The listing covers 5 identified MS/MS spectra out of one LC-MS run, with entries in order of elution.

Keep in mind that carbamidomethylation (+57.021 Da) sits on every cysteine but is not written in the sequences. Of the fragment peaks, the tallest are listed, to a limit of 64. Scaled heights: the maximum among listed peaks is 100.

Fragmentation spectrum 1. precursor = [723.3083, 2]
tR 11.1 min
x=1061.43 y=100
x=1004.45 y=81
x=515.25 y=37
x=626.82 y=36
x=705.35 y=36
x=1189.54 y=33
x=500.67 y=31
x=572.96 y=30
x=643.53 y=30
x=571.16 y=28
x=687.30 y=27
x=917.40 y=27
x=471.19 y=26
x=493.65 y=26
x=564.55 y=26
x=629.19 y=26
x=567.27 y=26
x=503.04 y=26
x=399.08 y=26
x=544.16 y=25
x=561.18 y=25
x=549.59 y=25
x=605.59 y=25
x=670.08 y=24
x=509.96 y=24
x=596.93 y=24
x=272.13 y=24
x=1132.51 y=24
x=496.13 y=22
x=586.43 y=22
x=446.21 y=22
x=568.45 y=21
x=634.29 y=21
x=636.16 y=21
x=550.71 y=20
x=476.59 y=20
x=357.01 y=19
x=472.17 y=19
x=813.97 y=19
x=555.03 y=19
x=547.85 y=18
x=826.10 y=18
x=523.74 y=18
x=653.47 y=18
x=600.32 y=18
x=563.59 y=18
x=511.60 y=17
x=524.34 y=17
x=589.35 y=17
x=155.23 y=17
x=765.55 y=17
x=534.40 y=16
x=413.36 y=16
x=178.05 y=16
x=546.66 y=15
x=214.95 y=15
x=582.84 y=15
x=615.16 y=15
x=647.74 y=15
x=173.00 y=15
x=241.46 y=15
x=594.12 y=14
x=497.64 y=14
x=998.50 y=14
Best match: AAGGGAGSSEDDAQSR[+10.0083] (0.99)
Mass error: -2.3 ppm | Species: Homo sapiens | Neutral mass: 1444.602 Da
Fragment ions:
x=1061.43 y=100 <y10>
x=1004.45 y=81 <y9>
x=515.25 y=37 <n/a>
x=626.82 y=36 <n/a>
x=705.35 y=36 <n/a>
x=1189.54 y=33 <y12>
x=500.67 y=31 <n/a>
x=572.96 y=30 <n/a>
x=643.53 y=30 <y14-H2O²⁺>
x=571.16 y=28 <n/a>
x=687.30 y=27 <n/a>
x=917.40 y=27 <y8>
x=471.19 y=26 <y4>
x=493.65 y=26 <n/a>
x=564.55 y=26 <n/a>
x=629.19 y=26 <n/a>
x=567.27 y=26 <n/a>
x=503.04 y=26 <n/a>
x=399.08 y=26 <n/a>
x=544.16 y=25 <n/a>
x=561.18 y=25 <n/a>
x=549.59 y=25 <n/a>
x=605.59 y=25 <n/a>
x=670.08 y=24 <n/a>
x=509.96 y=24 <n/a>
x=596.93 y=24 <n/a>
x=272.13 y=24 <y2>
x=1132.51 y=24 <y11>
x=496.13 y=22 <n/a>
x=586.43 y=22 <y5 or y12-H2O²⁺>
x=446.21 y=22 <n/a>
x=568.45 y=21 <n/a>
x=634.29 y=21 <n/a>
x=636.16 y=21 <n/a>
x=550.71 y=20 <n/a>
x=476.59 y=20 <n/a>
x=357.01 y=19 <n/a>
x=472.17 y=19 <n/a>
x=813.97 y=19 <n/a>
x=555.03 y=19 <n/a>
x=547.85 y=18 <n/a>
x=826.10 y=18 <n/a>
x=523.74 y=18 <n/a>
x=653.47 y=18 <n/a>
x=600.32 y=18 <n/a>
x=563.59 y=18 <n/a>
x=511.60 y=17 <n/a>
x=524.34 y=17 <n/a>
x=589.35 y=17 <n/a>
x=155.23 y=17 <n/a>
x=765.55 y=17 <n/a>
x=534.40 y=16 <n/a>
x=413.36 y=16 <n/a>
x=178.05 y=16 <n/a>
x=546.66 y=15 <n/a>
x=214.95 y=15 <n/a>
x=582.84 y=15 <n/a>
x=615.16 y=15 <n/a>
x=647.74 y=15 <n/a>
x=173.00 y=15 <n/a>
x=241.46 y=15 <n/a>
x=594.12 y=14 <n/a>
x=497.64 y=14 <n/a>
x=998.50 y=14 <n/a>

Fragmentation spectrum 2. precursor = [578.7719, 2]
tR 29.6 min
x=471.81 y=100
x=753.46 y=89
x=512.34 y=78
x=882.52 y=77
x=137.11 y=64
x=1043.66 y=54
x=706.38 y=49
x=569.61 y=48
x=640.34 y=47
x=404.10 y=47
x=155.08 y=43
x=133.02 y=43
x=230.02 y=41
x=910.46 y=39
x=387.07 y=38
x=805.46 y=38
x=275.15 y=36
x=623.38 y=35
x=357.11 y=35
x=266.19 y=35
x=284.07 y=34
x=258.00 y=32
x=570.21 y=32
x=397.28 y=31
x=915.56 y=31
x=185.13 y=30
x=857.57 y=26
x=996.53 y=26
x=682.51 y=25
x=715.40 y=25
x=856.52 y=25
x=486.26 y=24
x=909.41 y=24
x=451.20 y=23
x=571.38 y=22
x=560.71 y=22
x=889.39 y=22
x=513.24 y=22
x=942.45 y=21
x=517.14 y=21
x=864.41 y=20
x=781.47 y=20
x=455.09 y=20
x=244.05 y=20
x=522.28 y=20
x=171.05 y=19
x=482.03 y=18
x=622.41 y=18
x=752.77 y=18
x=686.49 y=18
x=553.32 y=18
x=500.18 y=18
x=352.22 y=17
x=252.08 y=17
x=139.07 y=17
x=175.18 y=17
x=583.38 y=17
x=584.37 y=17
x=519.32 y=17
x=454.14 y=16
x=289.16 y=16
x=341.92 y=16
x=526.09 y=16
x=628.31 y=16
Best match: CNELQDIEK[+8.0142] (0.99)
Mass error: -2.5 ppm | Neutral mass: 1155.529 Da
Fragment ions:
x=471.81 y=100 <n/a>
x=753.46 y=89 <y6>
x=512.34 y=78 <y4>
x=882.52 y=77 <y7>
x=137.11 y=64 <y1-H2O>
x=1043.66 y=54 <n/a>
x=706.38 y=49 <n/a>
x=569.61 y=48 <precursor-H2O²⁺>
x=640.34 y=47 <y5>
x=404.10 y=47 <b3>
x=155.08 y=43 <y1>
x=133.02 y=43 <a1>
x=230.02 y=41 <n/a>
x=910.46 y=39 <n/a>
x=387.07 y=38 <n/a>
x=805.46 y=38 <n/a>
x=275.15 y=36 <b2>
x=623.38 y=35 <n/a>
x=357.11 y=35 <n/a>
x=266.19 y=35 <n/a>
x=284.07 y=34 <y2>
x=258.00 y=32 <n/a>
x=570.21 y=32 <n/a>
x=397.28 y=31 <y3>
x=915.56 y=31 <n/a>
x=185.13 y=30 <n/a>
x=857.57 y=26 <n/a>
x=996.53 y=26 <y8>
x=682.51 y=25 <n/a>
x=715.40 y=25 <n/a>
x=856.52 y=25 <n/a>
x=486.26 y=24 <n/a>
x=909.41 y=24 <n/a>
x=451.20 y=23 <n/a>
x=571.38 y=22 <n/a>
x=560.71 y=22 <n/a>
x=889.39 y=22 <n/a>
x=513.24 y=22 <y4 iso1>
x=942.45 y=21 <n/a>
x=517.14 y=21 <b4>
x=864.41 y=20 <n/a>
x=781.47 y=20 <n/a>
x=455.09 y=20 <n/a>
x=244.05 y=20 <n/a>
x=522.28 y=20 <n/a>
x=171.05 y=19 <n/a>
x=482.03 y=18 <n/a>
x=622.41 y=18 <n/a>
x=752.77 y=18 <n/a>
x=686.49 y=18 <n/a>
x=553.32 y=18 <n/a>
x=500.18 y=18 <b4-NH3>
x=352.22 y=17 <n/a>
x=252.08 y=17 <n/a>
x=139.07 y=17 <n/a>
x=175.18 y=17 <n/a>
x=583.38 y=17 <n/a>
x=584.37 y=17 <n/a>
x=519.32 y=17 <n/a>
x=454.14 y=16 <n/a>
x=289.16 y=16 <n/a>
x=341.92 y=16 <n/a>
x=526.09 y=16 <n/a>
x=628.31 y=16 <b5-NH3>

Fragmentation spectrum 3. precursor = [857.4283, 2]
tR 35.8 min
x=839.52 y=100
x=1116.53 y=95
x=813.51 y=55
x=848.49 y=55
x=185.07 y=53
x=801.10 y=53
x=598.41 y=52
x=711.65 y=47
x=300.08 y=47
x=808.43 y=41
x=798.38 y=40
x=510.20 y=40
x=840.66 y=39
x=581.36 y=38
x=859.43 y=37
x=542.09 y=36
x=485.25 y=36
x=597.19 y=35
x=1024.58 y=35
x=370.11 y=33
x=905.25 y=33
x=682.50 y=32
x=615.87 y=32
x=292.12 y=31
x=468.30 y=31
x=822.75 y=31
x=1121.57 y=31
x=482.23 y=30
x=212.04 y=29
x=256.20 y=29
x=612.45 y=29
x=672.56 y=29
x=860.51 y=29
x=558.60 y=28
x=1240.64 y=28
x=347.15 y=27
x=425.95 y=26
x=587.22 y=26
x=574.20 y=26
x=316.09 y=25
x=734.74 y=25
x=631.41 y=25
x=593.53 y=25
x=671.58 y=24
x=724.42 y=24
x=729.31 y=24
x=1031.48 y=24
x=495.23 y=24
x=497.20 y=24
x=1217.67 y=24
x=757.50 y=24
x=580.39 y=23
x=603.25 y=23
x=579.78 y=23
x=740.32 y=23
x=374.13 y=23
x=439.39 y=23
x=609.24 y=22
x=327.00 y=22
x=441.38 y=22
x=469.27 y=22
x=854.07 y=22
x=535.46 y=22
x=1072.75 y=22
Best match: LPSAQTPNGTDYVASGK[+8.0142] (0.98)
Mass error: -2.4 ppm | Species: Homo sapiens | Neutral mass: 1712.842 Da
Fragment ions:
x=839.52 y=100 <n/a>
x=1116.53 y=95 <y11>
x=813.51 y=55 <n/a>
x=848.49 y=55 <n/a>
x=185.07 y=53 <n/a>
x=801.10 y=53 <y16²⁺>
x=598.41 y=52 <b6>
x=711.65 y=47 <n/a>
x=300.08 y=47 <n/a>
x=808.43 y=41 <n/a>
x=798.38 y=40 <n/a>
x=510.20 y=40 <y10²⁺>
x=840.66 y=39 <n/a>
x=581.36 y=38 <b6-NH3>
x=859.43 y=37 <n/a>
x=542.09 y=36 <n/a>
x=485.25 y=36 <n/a>
x=597.19 y=35 <n/a>
x=1024.58 y=35 <n/a>
x=370.11 y=33 <y4>
x=905.25 y=33 <y9>
x=682.50 y=32 <n/a>
x=615.87 y=32 <n/a>
x=292.12 y=31 <n/a>
x=468.30 y=31 <n/a>
x=822.75 y=31 <n/a>
x=1121.57 y=31 <n/a>
x=482.23 y=30 <n/a>
x=212.04 y=29 <y2>
x=256.20 y=29 <n/a>
x=612.45 y=29 <n/a>
x=672.56 y=29 <n/a>
x=860.51 y=29 <n/a>
x=558.60 y=28 <n/a>
x=1240.64 y=28 <n/a>
x=347.15 y=27 <n/a>
x=425.95 y=26 <n/a>
x=587.22 y=26 <n/a>
x=574.20 y=26 <n/a>
x=316.09 y=25 <n/a>
x=734.74 y=25 <n/a>
x=631.41 y=25 <n/a>
x=593.53 y=25 <n/a>
x=671.58 y=24 <n/a>
x=724.42 y=24 <n/a>
x=729.31 y=24 <y7-H2O>
x=1031.48 y=24 <n/a>
x=495.23 y=24 <n/a>
x=497.20 y=24 <b5>
x=1217.67 y=24 <y12>
x=757.50 y=24 <n/a>
x=580.39 y=23 <b6-H2O>
x=603.25 y=23 <n/a>
x=579.78 y=23 <n/a>
x=740.32 y=23 <n/a>
x=374.13 y=23 <n/a>
x=439.39 y=23 <n/a>
x=609.24 y=22 <y12²⁺>
x=327.00 y=22 <n/a>
x=441.38 y=22 <n/a>
x=469.27 y=22 <n/a>
x=854.07 y=22 <n/a>
x=535.46 y=22 <n/a>
x=1072.75 y=22 <n/a>

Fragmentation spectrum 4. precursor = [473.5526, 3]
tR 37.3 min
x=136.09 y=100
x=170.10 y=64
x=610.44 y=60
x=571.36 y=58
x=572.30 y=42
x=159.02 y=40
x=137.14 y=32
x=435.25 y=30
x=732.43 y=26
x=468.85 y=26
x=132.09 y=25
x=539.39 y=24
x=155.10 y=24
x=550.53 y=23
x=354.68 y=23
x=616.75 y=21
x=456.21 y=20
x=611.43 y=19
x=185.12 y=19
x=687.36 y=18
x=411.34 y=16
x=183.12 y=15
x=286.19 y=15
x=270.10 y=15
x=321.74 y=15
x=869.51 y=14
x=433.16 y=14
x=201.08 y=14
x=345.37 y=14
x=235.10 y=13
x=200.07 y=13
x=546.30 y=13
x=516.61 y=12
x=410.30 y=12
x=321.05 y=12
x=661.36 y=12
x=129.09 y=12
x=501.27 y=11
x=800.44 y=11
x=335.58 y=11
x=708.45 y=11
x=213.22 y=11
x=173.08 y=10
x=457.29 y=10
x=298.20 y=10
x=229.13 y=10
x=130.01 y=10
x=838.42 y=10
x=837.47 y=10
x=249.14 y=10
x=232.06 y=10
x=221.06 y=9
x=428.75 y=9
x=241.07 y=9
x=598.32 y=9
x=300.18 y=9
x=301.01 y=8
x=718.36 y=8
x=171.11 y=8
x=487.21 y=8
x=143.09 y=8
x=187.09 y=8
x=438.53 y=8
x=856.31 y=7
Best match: WAEYHADIYDK[+8.0142] (0.99)
Mass error: -2.4 ppm | Species: Homo sapiens | Neutral mass: 1417.636 Da
Fragment ions:
x=136.09 y=100 <Y immonium>
x=170.10 y=64 <n/a>
x=610.44 y=60 <n/a>
x=571.36 y=58 <n/a>
x=572.30 y=42 <n/a>
x=159.02 y=40 <W immonium>
x=137.14 y=32 <n/a>
x=435.25 y=30 <y7²⁺>
x=732.43 y=26 <y6>
x=468.85 y=26 <n/a>
x=132.09 y=25 <n/a>
x=539.39 y=24 <n/a>
x=155.10 y=24 <y1>
x=550.53 y=23 <n/a>
x=354.68 y=23 <n/a>
x=616.75 y=21 <y10²⁺>
x=456.21 y=20 <n/a>
x=611.43 y=19 <n/a>
x=185.12 y=19 <n/a>
x=687.36 y=18 <b5>
x=411.34 y=16 <n/a>
x=183.12 y=15 <n/a>
x=286.19 y=15 <n/a>
x=270.10 y=15 <y2>
x=321.74 y=15 <n/a>
x=869.51 y=14 <y7>
x=433.16 y=14 <y3>
x=201.08 y=14 <n/a>
x=345.37 y=14 <n/a>
x=235.10 y=13 <n/a>
x=200.07 y=13 <n/a>
x=546.30 y=13 <y4>
x=516.61 y=12 <n/a>
x=410.30 y=12 <n/a>
x=321.05 y=12 <n/a>
x=661.36 y=12 <y5>
x=129.09 y=12 <n/a>
x=501.27 y=11 <n/a>
x=800.44 y=11 <n/a>
x=335.58 y=11 <n/a>
x=708.45 y=11 <n/a>
x=213.22 y=11 <n/a>
x=173.08 y=10 <n/a>
x=457.29 y=10 <n/a>
x=298.20 y=10 <n/a>
x=229.13 y=10 <n/a>
x=130.01 y=10 <n/a>
x=838.42 y=10 <n/a>
x=837.47 y=10 <n/a>
x=249.14 y=10 <n/a>
x=232.06 y=10 <n/a>
x=221.06 y=9 <n/a>
x=428.75 y=9 <n/a>
x=241.07 y=9 <n/a>
x=598.32 y=9 <n/a>
x=300.18 y=9 <n/a>
x=301.01 y=8 <n/a>
x=718.36 y=8 <n/a>
x=171.11 y=8 <n/a>
x=487.21 y=8 <n/a>
x=143.09 y=8 <n/a>
x=187.09 y=8 <n/a>
x=438.53 y=8 <n/a>
x=856.31 y=7 <n/a>

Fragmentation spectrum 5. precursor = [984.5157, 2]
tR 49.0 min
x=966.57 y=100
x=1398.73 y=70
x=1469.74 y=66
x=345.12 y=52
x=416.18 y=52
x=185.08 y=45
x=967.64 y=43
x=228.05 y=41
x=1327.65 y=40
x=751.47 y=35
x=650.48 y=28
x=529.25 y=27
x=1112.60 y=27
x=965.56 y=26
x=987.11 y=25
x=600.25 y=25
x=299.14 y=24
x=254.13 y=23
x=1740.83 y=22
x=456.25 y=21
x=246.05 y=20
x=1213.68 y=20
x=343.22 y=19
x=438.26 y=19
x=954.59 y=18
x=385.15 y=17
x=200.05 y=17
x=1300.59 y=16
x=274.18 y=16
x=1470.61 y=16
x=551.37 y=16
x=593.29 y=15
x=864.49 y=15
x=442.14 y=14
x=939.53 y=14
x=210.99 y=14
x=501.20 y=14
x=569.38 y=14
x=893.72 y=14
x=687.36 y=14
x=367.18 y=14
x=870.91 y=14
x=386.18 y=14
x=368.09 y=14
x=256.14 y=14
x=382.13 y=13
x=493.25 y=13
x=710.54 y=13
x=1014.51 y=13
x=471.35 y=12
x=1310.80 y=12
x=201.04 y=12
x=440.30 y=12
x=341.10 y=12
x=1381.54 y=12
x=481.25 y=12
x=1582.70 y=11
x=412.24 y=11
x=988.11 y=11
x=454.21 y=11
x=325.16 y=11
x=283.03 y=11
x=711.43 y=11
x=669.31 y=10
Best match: VQASLAANTFTITGHAETK[+8.0142] (0.99)
Mass error: -1.8 ppm | Species: Homo sapiens | Neutral mass: 1967.017 Da
Fragment ions:
x=966.57 y=100 <n/a>
x=1398.73 y=70 <y13>
x=1469.74 y=66 <y14>
x=345.12 y=52 <n/a>
x=416.18 y=52 <n/a>
x=185.08 y=45 <n/a>
x=967.64 y=43 <n/a>
x=228.05 y=41 <b2>
x=1327.65 y=40 <y12>
x=751.47 y=35 <y7>
x=650.48 y=28 <y6>
x=529.25 y=27 <n/a>
x=1112.60 y=27 <y10>
x=965.56 y=26 <y9>
x=987.11 y=25 <n/a>
x=600.25 y=25 <n/a>
x=299.14 y=24 <b3>
x=254.13 y=23 <n/a>
x=1740.83 y=22 <y17>
x=456.25 y=21 <y4>
x=246.05 y=20 <n/a>
x=1213.68 y=20 <y11>
x=343.22 y=19 <n/a>
x=438.26 y=19 <y4-H2O>
x=954.59 y=18 <n/a>
x=385.15 y=17 <y3>
x=200.05 y=17 <a2>
x=1300.59 y=16 <n/a>
x=274.18 y=16 <n/a>
x=1470.61 y=16 <y14 iso1>
x=551.37 y=16 <n/a>
x=593.29 y=15 <y5>
x=864.49 y=15 <y8>
x=442.14 y=14 <n/a>
x=939.53 y=14 <n/a>
x=210.99 y=14 <n/a>
x=501.20 y=14 <n/a>
x=569.38 y=14 <n/a>
x=893.72 y=14 <n/a>
x=687.36 y=14 <n/a>
x=367.18 y=14 <y3-H2O>
x=870.91 y=14 <y17²⁺>
x=386.18 y=14 <b4>
x=368.09 y=14 <n/a>
x=256.14 y=14 <y2>
x=382.13 y=13 <n/a>
x=493.25 y=13 <n/a>
x=710.54 y=13 <n/a>
x=1014.51 y=13 <n/a>
x=471.35 y=12 <a5>
x=1310.80 y=12 <n/a>
x=201.04 y=12 <n/a>
x=440.30 y=12 <n/a>
x=341.10 y=12 <n/a>
x=1381.54 y=12 <n/a>
x=481.25 y=12 <b5-H2O>
x=1582.70 y=11 <y15>
x=412.24 y=11 <n/a>
x=988.11 y=11 <n/a>
x=454.21 y=11 <n/a>
x=325.16 y=11 <n/a>
x=283.03 y=11 <n/a>
x=711.43 y=11 <n/a>
x=669.31 y=10 <n/a>

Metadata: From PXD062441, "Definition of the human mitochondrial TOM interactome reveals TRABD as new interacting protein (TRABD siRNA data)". Species sampled: Homo sapiens. Protein cleavage by trypsin. Setup: Orbitrap Ascend, HCD. MS2 resolution: low (0.5 m/z tolerance).